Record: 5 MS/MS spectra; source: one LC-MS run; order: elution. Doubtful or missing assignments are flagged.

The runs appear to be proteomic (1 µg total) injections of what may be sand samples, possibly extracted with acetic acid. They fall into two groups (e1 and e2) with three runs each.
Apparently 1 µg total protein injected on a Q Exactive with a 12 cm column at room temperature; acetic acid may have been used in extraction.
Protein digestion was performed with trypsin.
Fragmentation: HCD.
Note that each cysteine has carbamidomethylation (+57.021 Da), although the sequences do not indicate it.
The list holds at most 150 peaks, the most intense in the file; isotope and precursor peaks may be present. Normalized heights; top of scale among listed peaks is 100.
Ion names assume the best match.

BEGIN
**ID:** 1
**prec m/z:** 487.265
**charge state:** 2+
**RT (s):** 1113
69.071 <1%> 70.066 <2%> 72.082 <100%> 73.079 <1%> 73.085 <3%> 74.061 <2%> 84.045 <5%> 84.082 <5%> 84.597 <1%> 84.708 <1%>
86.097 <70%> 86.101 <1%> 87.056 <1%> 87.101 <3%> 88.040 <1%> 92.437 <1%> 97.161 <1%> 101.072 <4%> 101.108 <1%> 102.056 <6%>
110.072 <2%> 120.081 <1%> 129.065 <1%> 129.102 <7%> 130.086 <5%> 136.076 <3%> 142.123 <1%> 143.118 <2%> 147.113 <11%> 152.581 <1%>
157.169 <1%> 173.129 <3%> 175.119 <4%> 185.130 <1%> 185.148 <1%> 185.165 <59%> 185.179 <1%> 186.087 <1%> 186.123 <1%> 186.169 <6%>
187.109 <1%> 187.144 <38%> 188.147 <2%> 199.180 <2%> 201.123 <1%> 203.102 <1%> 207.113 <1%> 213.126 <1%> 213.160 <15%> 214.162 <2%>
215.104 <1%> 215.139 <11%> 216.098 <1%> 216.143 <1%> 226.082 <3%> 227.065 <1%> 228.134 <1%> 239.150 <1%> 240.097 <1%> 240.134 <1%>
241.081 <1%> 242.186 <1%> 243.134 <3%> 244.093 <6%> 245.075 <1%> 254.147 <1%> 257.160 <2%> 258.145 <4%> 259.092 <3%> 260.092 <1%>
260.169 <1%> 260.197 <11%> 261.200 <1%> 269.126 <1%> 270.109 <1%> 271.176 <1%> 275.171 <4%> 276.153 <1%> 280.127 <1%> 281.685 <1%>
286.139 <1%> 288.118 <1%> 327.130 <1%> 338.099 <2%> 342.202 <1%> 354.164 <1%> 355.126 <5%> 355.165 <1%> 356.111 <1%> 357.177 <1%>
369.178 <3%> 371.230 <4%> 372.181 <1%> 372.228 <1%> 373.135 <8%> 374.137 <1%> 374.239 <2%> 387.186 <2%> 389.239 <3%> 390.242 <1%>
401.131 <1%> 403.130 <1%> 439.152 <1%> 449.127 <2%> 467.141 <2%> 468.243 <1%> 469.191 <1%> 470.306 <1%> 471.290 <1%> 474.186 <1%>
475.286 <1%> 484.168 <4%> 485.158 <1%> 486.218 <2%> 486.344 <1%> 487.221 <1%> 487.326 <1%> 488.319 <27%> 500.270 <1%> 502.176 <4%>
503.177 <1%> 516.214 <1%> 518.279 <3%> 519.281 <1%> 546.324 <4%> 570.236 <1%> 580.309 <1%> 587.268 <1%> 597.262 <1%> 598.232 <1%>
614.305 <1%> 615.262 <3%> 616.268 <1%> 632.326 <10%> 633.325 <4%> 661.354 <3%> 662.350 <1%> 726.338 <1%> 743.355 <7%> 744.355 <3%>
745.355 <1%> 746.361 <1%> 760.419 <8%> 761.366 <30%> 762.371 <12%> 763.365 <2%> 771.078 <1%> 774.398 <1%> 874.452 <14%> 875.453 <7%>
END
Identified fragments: 147.113 y1 +K, 260.197 y2 +L, 389.239 y3 +E, 518.279 y4 +E, 632.326 y5 +N, 761.366 y6 +E, 874.452 y7 +L, 213.160 b2 +VL, 342.202 b3 +E, 129.102 y1-H2O, 130.086 y1-NH3, 242.186 y2-H2O, 371.230 y3-H2O, 500.270 y4-H2O, 743.355 y6-H2O, 372.181 y6-H2O++, 185.165 a2, 215.139 internal LE-CO, 216.098 internal EN-CO, 226.082 internal EN-H2O, 241.081 internal EE-H2O, 243.134 internal LE, 244.093 internal EN, 259.092 internal EE, 355.126 internal ENE-H2O, 357.177 internal LEN, 373.135 internal ENE, 486.218 internal LENE, 502.176 internal ENEE, 72.082 imm. V, 84.045 imm. E-H2O, 84.082 imm. K-NH3, 86.097 imm. L/I, 87.056 imm. N, 101.108 imm. K, 102.056 imm. E, 73.085 imm. V isotope, 87.101 imm. L/I isotope, 214.162 b2 isotope, 216.143 internal LE-CO isotope, 261.200 y2 isotope, 374.137 internal ENE isotope, 390.242 y3 isotope, 503.177 internal ENEE isotope, 519.281 y4 isotope, 633.325 y5 isotope, 744.355 y6-H2O isotope, 745.355 y6-H2O 2nd isotope, 746.361 y6-H2O 3rd isotope, 762.371 y6 isotope, 875.453 y7 isotope
Call: VLENEELK 99%
Chemical formula: C42H72N10O16

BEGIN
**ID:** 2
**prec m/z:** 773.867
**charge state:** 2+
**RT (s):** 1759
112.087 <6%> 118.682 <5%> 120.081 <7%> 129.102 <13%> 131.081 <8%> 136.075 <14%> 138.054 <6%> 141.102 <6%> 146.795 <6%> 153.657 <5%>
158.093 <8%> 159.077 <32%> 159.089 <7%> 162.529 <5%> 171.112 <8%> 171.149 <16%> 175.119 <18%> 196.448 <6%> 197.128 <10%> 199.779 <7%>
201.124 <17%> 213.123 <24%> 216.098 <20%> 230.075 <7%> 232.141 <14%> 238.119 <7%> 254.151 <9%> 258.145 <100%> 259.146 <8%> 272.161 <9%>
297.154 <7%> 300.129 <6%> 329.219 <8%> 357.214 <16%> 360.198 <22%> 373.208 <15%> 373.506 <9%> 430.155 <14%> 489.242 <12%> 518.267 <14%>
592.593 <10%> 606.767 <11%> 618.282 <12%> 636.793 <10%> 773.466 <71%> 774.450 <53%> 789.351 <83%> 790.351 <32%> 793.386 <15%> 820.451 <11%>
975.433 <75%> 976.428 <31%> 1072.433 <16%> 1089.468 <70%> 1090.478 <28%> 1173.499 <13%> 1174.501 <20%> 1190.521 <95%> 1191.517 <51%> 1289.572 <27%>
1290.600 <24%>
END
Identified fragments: 175.119 y1 +R, 232.141 y2 +G, 360.198 y3 +Q, 489.242 y4 +E, 618.282 y5 +E, 789.351 y7 +GN, 975.433 y8 +W, 1089.468 y9 +N, 1190.521 y10 +T, 1289.572 y11 +V, 159.077 b2 +SA, 258.145 b3 +V, 357.214 b4 +V, 158.093 y1-NH3, 1072.433 y9-NH3, 1173.499 y10-NH3, 636.793 y11-NH3++, 131.081 a2, 329.219 a4, 171.112 internal AV, 201.124 internal VT, 216.098 internal TN, 430.155 internal GNEE, 112.087 imm. R-NH3, 159.089 imm. W, 259.146 b3 isotope, 790.351 y7 isotope, 976.428 y8 isotope, 1090.478 y9 isotope, 1191.517 y10 isotope
Call: SAVVTNWGNEEQGR 99%
Chemical formula: C64H99N21O24

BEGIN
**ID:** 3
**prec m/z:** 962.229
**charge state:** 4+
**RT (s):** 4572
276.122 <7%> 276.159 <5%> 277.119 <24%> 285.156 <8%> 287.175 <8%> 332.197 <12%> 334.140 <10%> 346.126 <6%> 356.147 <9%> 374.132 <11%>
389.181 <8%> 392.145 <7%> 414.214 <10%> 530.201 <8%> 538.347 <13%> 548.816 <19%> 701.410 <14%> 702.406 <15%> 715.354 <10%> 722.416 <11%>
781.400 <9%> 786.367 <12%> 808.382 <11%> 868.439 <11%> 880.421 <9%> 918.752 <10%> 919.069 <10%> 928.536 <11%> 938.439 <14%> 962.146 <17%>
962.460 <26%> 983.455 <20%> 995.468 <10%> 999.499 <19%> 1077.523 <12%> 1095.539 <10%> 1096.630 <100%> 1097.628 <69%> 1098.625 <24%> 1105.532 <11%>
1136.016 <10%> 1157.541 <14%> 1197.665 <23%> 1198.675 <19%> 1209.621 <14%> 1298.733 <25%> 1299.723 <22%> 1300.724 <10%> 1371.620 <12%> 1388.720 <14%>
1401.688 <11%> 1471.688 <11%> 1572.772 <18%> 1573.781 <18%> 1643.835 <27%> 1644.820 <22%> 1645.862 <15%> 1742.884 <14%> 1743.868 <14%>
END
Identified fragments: 538.347 y4, 701.410 y5 +Y, 928.536 y7 +NI, 1096.630 y9 +PA, 548.816 y9++, 1197.665 y10 +T, 1298.733 y11 +T, 1643.835 y14 +ANC, 1742.884 y15 +V, 332.197 b3 +IAF, 277.119 internal FE, 285.156 internal VAN, 334.140 internal FEG, 414.214 internal IYH, 1097.628 y9 isotope, 1098.625 y9 2nd isotope, 1198.675 y10 isotope
Call: IAFEGTFEAQQLHDTN[+0.9840]WIVANCTTPANIYHLLR as its M+1 isotope 45% or IAFEGTFEAQQLHDTNWIVANCTTPANIYHLLR as its M+2 isotope 15% or IAFEGTFEAQQ[+0.9840]LHDTNWIVANCTTPANIYHLLR as its M+1 isotope 15% or IAFEGTFEAQ[+0.9840]QLHDTNWIVANCTTPANIYHLLR as its M+1 isotope 15%
The extra dalton could be deamidation or an isotope peak.

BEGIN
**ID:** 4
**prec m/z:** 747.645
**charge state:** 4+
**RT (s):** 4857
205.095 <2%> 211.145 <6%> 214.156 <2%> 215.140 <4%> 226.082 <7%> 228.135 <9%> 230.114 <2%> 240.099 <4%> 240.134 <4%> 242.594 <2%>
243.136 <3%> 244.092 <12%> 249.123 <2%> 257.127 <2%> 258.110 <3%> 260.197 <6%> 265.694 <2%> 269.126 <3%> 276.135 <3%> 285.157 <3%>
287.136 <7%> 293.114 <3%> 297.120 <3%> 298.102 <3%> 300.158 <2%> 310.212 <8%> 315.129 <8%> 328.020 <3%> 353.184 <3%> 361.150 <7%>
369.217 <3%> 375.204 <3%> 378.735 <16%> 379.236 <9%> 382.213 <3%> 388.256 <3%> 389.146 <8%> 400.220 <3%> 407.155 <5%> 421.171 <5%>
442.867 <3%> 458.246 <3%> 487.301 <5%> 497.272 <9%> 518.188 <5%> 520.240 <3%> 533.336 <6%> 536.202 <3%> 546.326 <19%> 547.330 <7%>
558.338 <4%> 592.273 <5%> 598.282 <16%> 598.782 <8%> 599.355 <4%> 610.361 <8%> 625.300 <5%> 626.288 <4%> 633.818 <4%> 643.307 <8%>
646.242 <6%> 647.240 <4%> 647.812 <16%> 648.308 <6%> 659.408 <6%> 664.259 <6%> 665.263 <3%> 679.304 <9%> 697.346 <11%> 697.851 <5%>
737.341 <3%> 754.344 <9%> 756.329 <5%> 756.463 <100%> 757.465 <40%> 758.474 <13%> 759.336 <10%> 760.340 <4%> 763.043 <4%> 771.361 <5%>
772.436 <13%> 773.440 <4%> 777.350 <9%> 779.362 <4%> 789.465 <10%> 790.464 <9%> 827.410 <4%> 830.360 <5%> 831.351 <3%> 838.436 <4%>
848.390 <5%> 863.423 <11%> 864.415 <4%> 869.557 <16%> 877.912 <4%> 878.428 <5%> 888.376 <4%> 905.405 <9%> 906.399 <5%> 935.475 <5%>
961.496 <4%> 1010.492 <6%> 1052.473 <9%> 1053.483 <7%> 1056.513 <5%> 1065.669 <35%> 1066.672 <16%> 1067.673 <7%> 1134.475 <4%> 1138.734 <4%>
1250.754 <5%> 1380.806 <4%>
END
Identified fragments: 260.197 y2 +LK, 388.256 y3 +Q, 546.326 y5 +SA, 659.408 y6 +I, 756.463 y7 +P, 378.735 y7++, 869.557 y8 +I, 1065.669 y10 +PV, 533.336 y10++, 1250.754 y12 +NA, 244.092 b2 +EN, 407.155 b3 +Y, 536.202 b4 +E, 664.259 b5 +Q, 777.350 b6 +I, 848.390 b7 +A, 905.405 b8 +G, 1052.473 b9 +F, 226.082 b2-H2O, 389.146 b3-H2O, 518.188 b4-H2O, 646.242 b5-H2O, 759.336 b6-H2O, 830.360 b7-H2O, 831.351 b7-NH3, 888.376 b8-NH3, 205.095 internal GF, 211.145 internal IP, 228.135 internal VQ, 230.114 internal EQ-CO, 240.099 internal EQ-H2O, 258.110 internal EQ, 269.126 internal QGT-H2O, 276.135 internal AGF, 285.157 internal VQG, 287.136 internal QGT, 293.114 internal YE, 297.120 internal AEN-H2O, 300.158 internal VAE, 310.212 internal PVI, 315.129 internal AEN, 369.217 internal PISA, 375.204 internal FVQ, 382.213 internal NAPV, 400.220 internal ISAQ, 421.171 internal YEQ, 497.272 internal PISAQ, 610.361 internal PISAQL, 379.236 y7++ isotope, 547.330 y5 isotope, 647.240 b5-H2O isotope, 665.263 b5 isotope, 757.465 y7 isotope, 758.474 y7 2nd isotope, 760.340 b6-H2O isotope, 1053.483 b9 isotope, 1066.672 y10 isotope, 1067.673 y10 2nd isotope
Call: ENYEQIAGFVQGTVAENAPVIPISAQLK as its M+1 isotope 95%
Chemical formula: C134H212N34O43

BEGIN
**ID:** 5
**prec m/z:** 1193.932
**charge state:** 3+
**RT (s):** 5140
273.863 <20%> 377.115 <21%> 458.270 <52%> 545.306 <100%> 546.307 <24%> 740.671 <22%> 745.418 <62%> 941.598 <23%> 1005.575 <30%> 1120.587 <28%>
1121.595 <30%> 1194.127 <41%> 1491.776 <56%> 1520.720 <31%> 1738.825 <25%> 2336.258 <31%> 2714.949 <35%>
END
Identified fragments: 458.270 y4, 545.306 y5 +S, 745.418 y7 +SI, 1005.575 y9 +FL, 1120.587 y10 +D, 1491.776 y15, 546.307 y5 isotope, 1121.595 y10 isotope
Call: ENIGLFNGDPNNITLMGQSAGGASVDFLSISPVSR as its M+2 isotope 50% or ENIGLFN[+0.9840]GDPNNITLMGQSAGGASVDFLSISPVSR as its M+1 isotope 5%
The extra dalton could be deamidation or an isotope peak.